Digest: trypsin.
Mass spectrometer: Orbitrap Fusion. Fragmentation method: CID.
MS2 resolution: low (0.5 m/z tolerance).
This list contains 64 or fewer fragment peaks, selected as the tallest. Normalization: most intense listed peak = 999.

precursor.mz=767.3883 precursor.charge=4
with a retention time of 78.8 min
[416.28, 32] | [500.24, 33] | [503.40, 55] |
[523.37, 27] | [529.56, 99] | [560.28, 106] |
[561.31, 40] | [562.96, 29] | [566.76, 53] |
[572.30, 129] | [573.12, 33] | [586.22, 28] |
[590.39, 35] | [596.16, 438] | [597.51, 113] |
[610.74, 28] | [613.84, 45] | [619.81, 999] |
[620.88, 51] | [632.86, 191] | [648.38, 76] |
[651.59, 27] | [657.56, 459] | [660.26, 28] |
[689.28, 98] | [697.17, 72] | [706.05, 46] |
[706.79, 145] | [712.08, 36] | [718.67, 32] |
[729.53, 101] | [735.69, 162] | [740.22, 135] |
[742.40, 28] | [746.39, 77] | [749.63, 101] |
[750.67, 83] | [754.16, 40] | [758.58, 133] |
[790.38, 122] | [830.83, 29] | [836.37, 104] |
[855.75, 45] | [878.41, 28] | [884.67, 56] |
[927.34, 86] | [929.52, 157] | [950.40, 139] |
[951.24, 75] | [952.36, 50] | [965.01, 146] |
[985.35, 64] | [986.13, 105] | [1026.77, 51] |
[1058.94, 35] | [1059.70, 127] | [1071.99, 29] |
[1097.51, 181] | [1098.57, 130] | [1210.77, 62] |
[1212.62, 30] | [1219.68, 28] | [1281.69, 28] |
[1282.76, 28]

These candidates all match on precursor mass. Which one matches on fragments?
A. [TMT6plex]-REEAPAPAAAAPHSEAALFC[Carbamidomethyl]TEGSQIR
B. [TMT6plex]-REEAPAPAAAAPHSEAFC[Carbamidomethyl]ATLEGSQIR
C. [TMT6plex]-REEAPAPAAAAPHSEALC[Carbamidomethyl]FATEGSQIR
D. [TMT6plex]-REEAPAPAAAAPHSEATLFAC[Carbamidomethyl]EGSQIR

The answer is A.

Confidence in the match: almost certain
Identified fragments: y3 416.28, y4 503.40, y5 560.28, y6 689.28, y7 790.38, y8 950.40, y9 1097.51, y11 1281.69, b10^2+ 597.51, b11^2+ 632.86, b14^3+ 529.56, b15^3+ 572.30, b16^3+ 596.16, b17^3+ 619.81, b18^3+ 657.56, b19^2+ 1058.94, b22^3+ 836.37, b25^3+ 927.34, y5 isotope 561.31, y8 isotope 951.24, y9 isotope 1098.57